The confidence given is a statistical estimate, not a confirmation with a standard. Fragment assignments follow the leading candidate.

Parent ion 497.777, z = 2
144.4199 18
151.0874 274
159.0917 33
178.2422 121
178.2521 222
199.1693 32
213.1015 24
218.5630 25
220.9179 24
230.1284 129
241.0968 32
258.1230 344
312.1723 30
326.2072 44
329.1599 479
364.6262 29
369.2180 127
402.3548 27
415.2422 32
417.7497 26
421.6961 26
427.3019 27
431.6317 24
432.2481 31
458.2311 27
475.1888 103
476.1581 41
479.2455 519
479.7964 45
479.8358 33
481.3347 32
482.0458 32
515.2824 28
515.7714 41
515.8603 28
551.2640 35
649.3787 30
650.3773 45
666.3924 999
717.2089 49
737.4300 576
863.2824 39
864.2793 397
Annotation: 159.0917 (Imm-W), 230.1284 (a2), 258.1230 (b2), 329.1599 (b3), 369.2180 (y7^2), 666.3924 (y6), 737.4300 (y7)
Proposed peptide: AWAVVKSPH
Confidence in the match: 0.40

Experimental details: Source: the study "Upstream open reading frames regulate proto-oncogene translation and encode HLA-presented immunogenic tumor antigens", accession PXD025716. The biological material was derived from Homo sapiens. The sample: material: CD34-enriched hematopoietic progenitor cells from mobilized blood; clinical group: benign (no hematological malignancy); extract: HLA class I peptides (W6/32 immunoaffinity); method: nano-LC-MS/MS, Orbitrap Fusion Lumos, CID, positive. Data were acquired on peptides that had not been treated with a protease. How were the ions fragmented? By CID.